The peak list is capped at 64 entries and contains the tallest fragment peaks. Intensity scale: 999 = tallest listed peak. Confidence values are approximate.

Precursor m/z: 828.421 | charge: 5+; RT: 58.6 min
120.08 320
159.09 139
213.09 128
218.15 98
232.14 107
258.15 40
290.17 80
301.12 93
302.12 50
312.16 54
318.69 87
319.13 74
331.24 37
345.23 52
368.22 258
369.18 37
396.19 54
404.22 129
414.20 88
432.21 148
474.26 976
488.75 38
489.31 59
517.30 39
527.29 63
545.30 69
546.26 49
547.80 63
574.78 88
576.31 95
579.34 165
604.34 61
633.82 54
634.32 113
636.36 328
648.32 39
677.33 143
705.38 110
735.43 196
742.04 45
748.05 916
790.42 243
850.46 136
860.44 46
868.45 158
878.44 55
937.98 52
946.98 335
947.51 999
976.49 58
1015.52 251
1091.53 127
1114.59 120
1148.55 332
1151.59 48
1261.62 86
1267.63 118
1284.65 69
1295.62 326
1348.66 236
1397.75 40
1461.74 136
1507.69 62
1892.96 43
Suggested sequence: PDVGPHIGRYC(+57.02)GQKTPGRIRSSSGILSM(+15.99)VFYTDSAIAK
Confidence: 0.90
Calculated monoisotopic mass: 4137.0888 Da | Bond coverage: 15 of 37 | Source protein: Neuropilin-1 (NRP1, O14786) | Organism: Homo sapiens | Order not shown by the fragments: P1-D2, P5-R20, S21-I25, S34-A35, A37-K38
Peak identities:
120.08 320 immonium F
159.09 139 n/a
213.09 128 b2+
218.15 98 y2+
232.14 107 n/a
258.15 40 internal-SGI
290.17 80 n/a
301.12 93 n/a
302.12 50 n/a
312.16 54 b3+
318.69 87 n/a
319.13 74 internal-SSSG
331.24 37 y3+
345.23 52 n/a
368.22 258 n/a
369.18 37 b4+
396.19 54 n/a
404.22 129 n/a
414.20 88 n/a
432.21 148 n/a
474.26 976 n/a
488.75 38 n/a
489.31 59 y5+
517.30 39 n/a
527.29 63 n/a
545.30 69 n/a
546.26 49 n/a
547.80 63 n/a
574.78 88 n/a
576.31 95 n/a
579.34 165 n/a
604.34 61 y6+
633.82 54 n/a
634.32 113 n/a
636.36 328 n/a
648.32 39 n/a
677.33 143 n/a
705.38 110 y7+
735.43 196 n/a
742.04 45 n/a
748.05 916 n/a
790.42 243 n/a
850.46 136 n/a
860.44 46 n/a
868.45 158 y8+
878.44 55 n/a
937.98 52 y18-H2O++
946.98 335 y18++
947.51 999 n/a
976.49 58 n/a
1015.52 251 y9+
1091.53 127 n/a
1114.59 120 y10+
1148.55 332 n/a
1151.59 48 n/a
1261.62 86 y11+
1267.63 118 n/a
1284.65 69 y12-CH4SO+
1295.62 326 n/a
1348.66 236 y12+
1397.75 40 y13-CH4SO+
1461.74 136 y13+
1507.69 62 n/a
1892.96 43 y18+

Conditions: organism=Homo sapiens. For these spectra the fragmentation method was HCD.